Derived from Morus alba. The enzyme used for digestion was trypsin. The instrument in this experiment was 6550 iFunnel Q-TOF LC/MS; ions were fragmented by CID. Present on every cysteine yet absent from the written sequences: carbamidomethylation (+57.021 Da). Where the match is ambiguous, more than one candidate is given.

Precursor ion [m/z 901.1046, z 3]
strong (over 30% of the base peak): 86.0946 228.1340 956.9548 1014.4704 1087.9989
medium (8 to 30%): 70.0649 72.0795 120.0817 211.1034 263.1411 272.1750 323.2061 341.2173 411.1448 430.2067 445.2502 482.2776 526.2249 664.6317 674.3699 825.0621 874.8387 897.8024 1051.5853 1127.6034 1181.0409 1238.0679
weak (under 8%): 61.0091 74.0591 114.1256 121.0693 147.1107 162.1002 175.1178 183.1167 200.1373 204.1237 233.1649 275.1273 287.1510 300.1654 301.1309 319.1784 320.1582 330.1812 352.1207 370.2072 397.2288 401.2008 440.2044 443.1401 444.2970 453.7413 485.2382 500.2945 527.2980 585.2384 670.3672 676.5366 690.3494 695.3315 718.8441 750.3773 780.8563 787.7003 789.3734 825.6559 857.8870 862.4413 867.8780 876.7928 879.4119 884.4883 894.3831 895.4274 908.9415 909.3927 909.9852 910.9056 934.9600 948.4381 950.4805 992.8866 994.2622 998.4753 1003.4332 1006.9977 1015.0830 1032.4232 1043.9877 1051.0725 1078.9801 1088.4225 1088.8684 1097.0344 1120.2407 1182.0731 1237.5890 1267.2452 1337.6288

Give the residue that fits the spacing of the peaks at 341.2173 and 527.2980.
The separation is 186.0807, consistent with tryptophan (W) at residue mass 186.0793.

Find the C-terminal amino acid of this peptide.
Arginine (R).

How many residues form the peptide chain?
Number of residues: 21.

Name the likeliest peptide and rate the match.
1. LNLWFDPTTEFHSYSIFWNQR: secure, 99%

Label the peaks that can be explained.
70.0649,immonium P
74.0591,immonium T
86.0946,immonium L/I
120.0817,immonium F
175.1178,y1
200.1373,a2
228.1340,b2
301.1309,int(WN)
323.2061,b3-H2O
341.2173,b3
527.2980,b4
674.3699,b5
750.3773,y5
787.7003,y18+++
857.8870,y13++
867.8780,b14-NH3++
895.4274,parent-NH3+++
910.9056,b15-H2O++
948.4381,y15-NH3++
950.4805,y7
956.9548,y15++
1014.4704,y16++
1078.9801,y17-H2O++
1087.9989,y17++
1181.0409,y18++
1237.5890,y19++
1337.6288,y10